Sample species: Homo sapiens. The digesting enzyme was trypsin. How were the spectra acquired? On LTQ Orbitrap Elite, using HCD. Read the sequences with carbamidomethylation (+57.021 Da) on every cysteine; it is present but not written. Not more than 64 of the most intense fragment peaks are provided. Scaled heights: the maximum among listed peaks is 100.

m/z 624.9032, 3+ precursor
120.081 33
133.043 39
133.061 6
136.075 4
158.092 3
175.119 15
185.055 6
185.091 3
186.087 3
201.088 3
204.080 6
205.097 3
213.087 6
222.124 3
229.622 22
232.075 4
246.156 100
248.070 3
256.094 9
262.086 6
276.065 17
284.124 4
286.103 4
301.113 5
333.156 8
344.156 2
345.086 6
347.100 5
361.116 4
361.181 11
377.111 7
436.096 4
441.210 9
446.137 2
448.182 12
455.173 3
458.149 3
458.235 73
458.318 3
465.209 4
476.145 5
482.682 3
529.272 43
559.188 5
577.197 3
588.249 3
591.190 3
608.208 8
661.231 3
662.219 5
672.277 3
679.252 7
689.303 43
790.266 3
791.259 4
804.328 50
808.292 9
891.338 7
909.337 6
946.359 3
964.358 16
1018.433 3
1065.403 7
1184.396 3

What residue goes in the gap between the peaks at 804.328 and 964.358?
A residue mass of 160.031, that of cysteine (C) with carbamidomethylation, matches the observed gap of 160.030.

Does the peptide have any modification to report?
Negative.

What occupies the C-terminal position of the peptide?
Arginine, R.

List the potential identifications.
1) FGQDCAETCDCAPDAR (99%)

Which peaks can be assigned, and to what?
120.081	imm(F)
133.043	imm(C(cam))
158.092	y1-NH3
175.119	y1
185.091	PD-CO internal
186.087	GQ internal
201.088	AE internal
204.080	CA-CO internal
205.097	b2
213.087	PD internal
229.622	y4^2
232.075	CA internal
246.156	y2
248.070	DC-CO internal
262.086	TC internal
276.065	DC internal
284.124	APD internal
301.113	GQD internal
333.156	b3
344.156	y3-NH3
347.100	DCA internal
361.116	CAE internal
361.181	y3
377.111	TCD internal
436.096	CDC internal
441.210	y4-NH3
448.182	b4
458.235	y4
476.145	DCAE internal
482.682	y8^2
529.272	y5
591.190	b5-NH3
608.208	b5
661.231	b6-H2O
662.219	b6-NH3
672.277	y6-NH3
679.252	b6
689.303	y6
791.259	b7-NH3
804.328	y7
808.292	b7
891.338	b8-H2O
909.337	b8
946.359	y8-H2O
964.358	y8
1065.403	y9
1184.396	b10

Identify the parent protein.
Platelet endothelial aggregation receptor 1 (PEAR1, Q5VY43), residues 311 to 326.

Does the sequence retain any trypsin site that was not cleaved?
Missed cleavages: none.

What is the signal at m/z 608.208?
m/z 608.208 is due to b5, that is, the first 5 residues (FGQDC), charge 1+.